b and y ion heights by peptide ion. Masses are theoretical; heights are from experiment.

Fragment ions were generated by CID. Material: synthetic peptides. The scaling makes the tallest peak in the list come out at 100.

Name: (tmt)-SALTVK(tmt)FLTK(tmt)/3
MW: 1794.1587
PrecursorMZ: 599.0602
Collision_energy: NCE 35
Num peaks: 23
188.64 1 y1^2
317.20 21 b1
376.28 42 y1
388.24 27 b2
477.32 70 y2
501.32 35 b3
529.85 100 b6^2
547.87 49 y5^2
590.41 52 y3
602.37 18 b4
603.39 48 b7^2
647.93 55 y7^2
659.93 89 b8^2
701.44 32 b5
704.47 50 y8^2
710.45 40 b9^2
737.48 72 y4
739.99 47 y9^2
1058.70 4 b6
1094.73 6 y5
1193.80 2 y6
1205.77 2 b7
1294.85 1 y7

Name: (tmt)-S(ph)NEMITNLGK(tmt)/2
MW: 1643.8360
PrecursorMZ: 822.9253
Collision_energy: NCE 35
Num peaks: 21
376.28 28 y1
397.17 13 b1
433.30 44 y2
437.78 2 y6^2
503.30 1 y7^2
511.21 4 b2
546.38 31 y3
567.82 2 y8^2
640.25 40 b3
660.42 37 y4
761.47 100 y5
771.29 29 b4
874.56 44 y6
884.38 53 b5
985.43 3 b6
1005.60 54 y7
1099.47 14 b7
1134.64 15 y8
1212.55 20 b8
1248.68 33 y9
1269.57 15 b9

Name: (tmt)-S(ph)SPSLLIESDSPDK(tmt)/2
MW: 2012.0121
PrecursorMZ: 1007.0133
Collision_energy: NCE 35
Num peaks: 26
376.28 45 y1
397.17 7 b1
484.20 4 b2
491.30 4 y2
581.25 3 b3
588.36 17 y3
668.29 2 b4
673.37 1 y10^2
675.39 100 y4
781.37 3 b5
790.41 7 y5
877.45 26 y6
894.45 19 b6
1007.54 1 b7
1119.57 22 y8
1136.58 16 b8
1223.61 4 b9
1232.66 14 y9
1338.64 45 b10
1345.74 5 y10
1425.67 3 b11
1432.77 6 y11
1522.72 2 b12
1529.83 20 y12
1616.86 13 y13
1637.75 15 b13

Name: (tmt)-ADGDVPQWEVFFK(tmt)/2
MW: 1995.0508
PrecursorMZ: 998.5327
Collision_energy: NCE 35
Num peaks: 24
301.21 3 b1
376.28 9 y1
416.23 36 b2
473.26 4 b3
523.34 12 y2
588.28 100 b4
670.41 21 y3
687.35 39 b5
769.48 15 y4
784.40 2 b6
898.52 10 y5
912.46 9 b7
1084.60 10 y6
1098.54 5 b8
1212.66 3 y7
1227.58 12 b9
1309.71 74 y8
1326.65 10 b10
1408.78 48 y9
1473.72 7 b11
1523.81 1 y10
1580.83 36 y11
1620.79 6 b12
1695.86 5 y12

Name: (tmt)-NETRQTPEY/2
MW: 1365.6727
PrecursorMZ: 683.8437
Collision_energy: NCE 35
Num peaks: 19
311.12 1 y2
344.21 10 b1
365.71 7 b4^2
408.18 26 y3
429.74 8 b5^2
473.26 39 b2
480.26 17 b6^2
509.22 5 y4
528.79 3 b7^2
574.30 7 b3
593.31 100 b8^2
637.28 1 y5
730.40 10 b4
793.38 3 y6
858.46 3 b5
894.43 54 y7
959.51 17 b6
1023.47 9 y8
1185.61 1 b8

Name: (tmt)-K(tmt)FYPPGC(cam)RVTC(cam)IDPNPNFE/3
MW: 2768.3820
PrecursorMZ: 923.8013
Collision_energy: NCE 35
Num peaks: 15
449.28 3 b3^2
506.22 8 y4
717.32 12 y6
782.45 2 b9^2
811.36 1 y13^2
832.35 3 y7
832.97 5 b10^2
888.40 1 y15^2
897.56 5 b3
969.53 12 b12^2
1018.45 2 y17^2
1027.04 100 b13^2
1075.57 2 b14^2
1132.59 55 b15^2
1238.14 9 b17^2

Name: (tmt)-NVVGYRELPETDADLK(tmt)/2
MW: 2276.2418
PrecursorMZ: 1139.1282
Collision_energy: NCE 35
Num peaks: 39
344.21 3 b1
376.28 13 y1
443.28 5 b2
489.36 79 y2
542.35 6 b3
599.37 2 b4
604.39 4 y3
629.36 2 b9^2
675.42 55 y4
680.36 2 y10^2
744.41 2 b11^2
758.41 1 y11^2
762.43 1 b5
790.45 5 y5
801.92 13 b12^2
837.44 1 b13^2
839.95 3 y12^2
868.46 3 y13^2
891.50 15 y6
894.95 43 b14^2
918.54 10 b6
951.49 6 b15^2
967.53 4 y15^2
1020.54 3 y7
1047.58 19 b7
1117.59 44 y8
1160.66 17 b8
1230.68 10 y9
1359.72 6 y10
1386.76 19 b10
1487.81 2 b11
1515.82 3 y11
1602.83 85 b12
1673.87 4 b13
1735.91 5 y13
1788.90 100 b14
1834.97 4 y14
1901.98 12 b15
1934.04 2 y15

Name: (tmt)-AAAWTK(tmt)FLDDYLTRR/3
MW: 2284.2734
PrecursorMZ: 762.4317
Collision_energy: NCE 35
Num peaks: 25
273.18 1 y4^2
301.21 2 b1
354.71 5 y5^2
372.24 3 b2
412.22 7 y6^2
443.28 3 b3
544.34 5 b6^2
599.81 1 y9^2
617.87 5 b7^2
629.36 3 b4
674.41 5 b8^2
708.42 22 y5
730.41 11 b5
731.93 100 b9^2
789.44 71 b10^2
823.44 19 y6
870.97 6 b11^2
922.01 1 y12^2
927.51 7 b12^2
957.53 2 y13^2
978.04 4 b13^2
993.04 4 y14^2
1056.09 54 b14^2
1462.85 6 b9
1577.87 3 b10

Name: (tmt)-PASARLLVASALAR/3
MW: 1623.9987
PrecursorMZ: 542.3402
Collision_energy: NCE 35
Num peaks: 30
175.12 24 y1
246.16 2 y2
344.21 4 y7^2
356.72 32 b5^2
359.24 5 y3
398.26 9 b2
400.75 2 y8^2
413.26 7 b6^2
430.28 8 y4
457.30 14 y9^2
469.80 11 b7^2
485.29 15 b3
517.31 23 y5
519.34 28 b8^2
535.35 3 y10^2
554.86 14 b9^2
556.33 11 b4
570.86 7 y11^2
588.35 41 y6
598.37 35 b10^2
614.38 10 y12^2
633.89 100 b11^2
649.90 10 y13^2
687.41 30 y7
690.43 77 b12^2
712.43 4 b5
725.95 94 b13^2
800.50 16 y8
913.58 17 y9
1266.77 3 b11